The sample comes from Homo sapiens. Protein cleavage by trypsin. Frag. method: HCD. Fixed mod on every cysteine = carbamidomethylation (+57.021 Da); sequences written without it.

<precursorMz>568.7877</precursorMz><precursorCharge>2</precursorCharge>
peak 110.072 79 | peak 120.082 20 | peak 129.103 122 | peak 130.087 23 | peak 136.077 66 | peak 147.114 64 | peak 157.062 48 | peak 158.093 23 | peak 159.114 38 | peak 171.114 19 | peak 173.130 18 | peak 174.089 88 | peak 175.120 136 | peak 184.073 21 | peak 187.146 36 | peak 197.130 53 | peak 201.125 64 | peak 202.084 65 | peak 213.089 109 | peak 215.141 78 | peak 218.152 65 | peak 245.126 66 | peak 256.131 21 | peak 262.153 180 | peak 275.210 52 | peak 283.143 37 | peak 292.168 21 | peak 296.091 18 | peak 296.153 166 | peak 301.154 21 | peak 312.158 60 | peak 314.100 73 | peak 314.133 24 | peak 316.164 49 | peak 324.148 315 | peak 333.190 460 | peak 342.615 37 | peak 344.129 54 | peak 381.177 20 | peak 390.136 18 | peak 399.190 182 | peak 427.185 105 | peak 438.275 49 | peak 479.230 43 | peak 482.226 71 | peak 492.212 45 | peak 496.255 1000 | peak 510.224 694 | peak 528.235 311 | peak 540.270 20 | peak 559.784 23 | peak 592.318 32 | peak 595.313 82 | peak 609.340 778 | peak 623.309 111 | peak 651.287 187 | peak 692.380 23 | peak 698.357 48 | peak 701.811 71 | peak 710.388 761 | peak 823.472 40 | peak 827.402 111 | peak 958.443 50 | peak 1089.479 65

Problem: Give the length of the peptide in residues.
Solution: 10 residues long.

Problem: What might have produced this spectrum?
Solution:
#1 [-17.0265]-QSDLTLYASR, probability 99%

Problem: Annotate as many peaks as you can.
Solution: 136.077 (imm Y) | 158.093 (y1-NH3+) | 175.120 (y1+) | 187.146 (internal LT-CO) | 197.130 (internal LT-H2O) | 215.141 (internal LT) | 245.126 (y2-NH3+) | 262.153 (y2+) | 296.091 (b3-H2O+) | 314.100 (b3+) | 316.164 (y3-NH3+) | 333.190 (y3+) | 399.190 (a4+) | 427.185 (b4+) | 479.230 (y4-NH3+) | 496.255 (y4+) | 510.224 (b5-H2O+) | 528.235 (b5+) | 559.784 (parent-H2O++) | 592.318 (y5-NH3+) | 609.340 (y5+) | 623.309 (b6-H2O+) | 692.380 (y6-H2O+) | 710.388 (y6+) | 823.472 (y7+)